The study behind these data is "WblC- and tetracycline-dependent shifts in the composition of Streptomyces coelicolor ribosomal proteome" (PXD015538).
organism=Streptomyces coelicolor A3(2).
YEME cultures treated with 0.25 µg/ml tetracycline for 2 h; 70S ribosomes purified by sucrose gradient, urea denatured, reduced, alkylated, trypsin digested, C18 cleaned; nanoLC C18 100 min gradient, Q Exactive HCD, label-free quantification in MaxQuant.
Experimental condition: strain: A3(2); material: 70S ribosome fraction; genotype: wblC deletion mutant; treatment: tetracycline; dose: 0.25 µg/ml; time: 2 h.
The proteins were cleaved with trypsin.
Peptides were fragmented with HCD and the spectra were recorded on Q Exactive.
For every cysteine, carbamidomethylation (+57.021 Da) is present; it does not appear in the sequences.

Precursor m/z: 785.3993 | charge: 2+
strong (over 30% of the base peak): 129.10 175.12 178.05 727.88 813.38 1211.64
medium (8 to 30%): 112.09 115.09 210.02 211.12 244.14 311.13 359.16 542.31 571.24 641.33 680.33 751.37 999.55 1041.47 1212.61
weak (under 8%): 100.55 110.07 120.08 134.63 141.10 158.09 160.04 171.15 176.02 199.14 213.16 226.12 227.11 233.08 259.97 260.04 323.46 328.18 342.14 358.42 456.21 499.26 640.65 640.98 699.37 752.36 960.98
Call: DSRPDLSGGPQTIAR - 90%
Modifications: none | Chemical formula: C64H108N22O24 | Calculated monoisotopic mass: 1568.7907 Da | Precursor mass error: -4.2 ppm | Matched intensity: 39% | Bonds covered: 5 of 14 | Observed mass: 1568.784 Da | Order taken from the database: S2-R3, L6-A14
Ion assignments: {"175.12": "y(1) +R", "999.55": "y(10)", "1211.64": "y(12) +PD", "727.88": "y(14)²⁺ +SR", "359.16": "b(3) +DSR", "456.21": "b(4) +P", "571.24": "b(5) +D", "158.09": "y(1)-NH3", "342.14": "b(3)-NH3", "112.09": "Imm-R-NH3"}